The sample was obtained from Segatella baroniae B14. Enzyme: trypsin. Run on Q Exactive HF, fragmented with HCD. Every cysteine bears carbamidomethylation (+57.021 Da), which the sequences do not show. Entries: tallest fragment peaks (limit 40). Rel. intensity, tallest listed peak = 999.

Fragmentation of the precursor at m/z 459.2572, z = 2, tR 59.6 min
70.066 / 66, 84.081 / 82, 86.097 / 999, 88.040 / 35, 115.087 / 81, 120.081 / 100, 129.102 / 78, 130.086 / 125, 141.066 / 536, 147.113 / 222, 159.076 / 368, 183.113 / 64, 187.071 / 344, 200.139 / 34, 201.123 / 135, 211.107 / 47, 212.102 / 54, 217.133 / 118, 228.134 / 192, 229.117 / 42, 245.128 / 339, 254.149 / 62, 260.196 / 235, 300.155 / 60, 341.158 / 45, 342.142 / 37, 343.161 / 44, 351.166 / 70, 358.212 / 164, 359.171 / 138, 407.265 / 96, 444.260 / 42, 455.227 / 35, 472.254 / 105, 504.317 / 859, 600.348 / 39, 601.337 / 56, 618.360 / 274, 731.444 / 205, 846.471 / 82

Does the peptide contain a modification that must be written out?
None to report.

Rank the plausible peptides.
- ADLNPFIK - 99%

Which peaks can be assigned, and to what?
70.07 (imm(P)); 84.08 (imm(K-NH3)); 86.10 (imm(L/I)); 88.04 (imm(D)); 120.08 (imm(F)); 129.10 (y1-H2O); 130.09 (y1-NH3); 147.11 (y1); 159.08 (a2); 187.07 (b2); 200.14 (internal LN-CO); 201.12 (internal DL-CO); 212.10 (internal NP); 217.13 (internal PF-CO); 228.13 (internal LN); 229.12 (internal DL); 245.13 (internal PF); 260.20 (y2); 300.16 (b3); 343.16 (internal DLN); 358.21 (internal PFI); 359.17 (internal NPF); 407.27 (y3); 472.25 (internal LNPF); 504.32 (y4); 601.34 (y5-NH3); 618.36 (y5); 731.44 (y6); 846.47 (y7)

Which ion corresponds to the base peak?
m/z: 86.097 | Ion: imm(L/I) | Description: the immonium ion of leucine or isoleucine

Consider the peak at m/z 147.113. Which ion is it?
You are looking at y1 at m/z 147.113, which corresponds to the last residue (K), charge 1+.

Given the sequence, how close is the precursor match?
m/z (calc) = 459.2582; error = -2.1 ppm.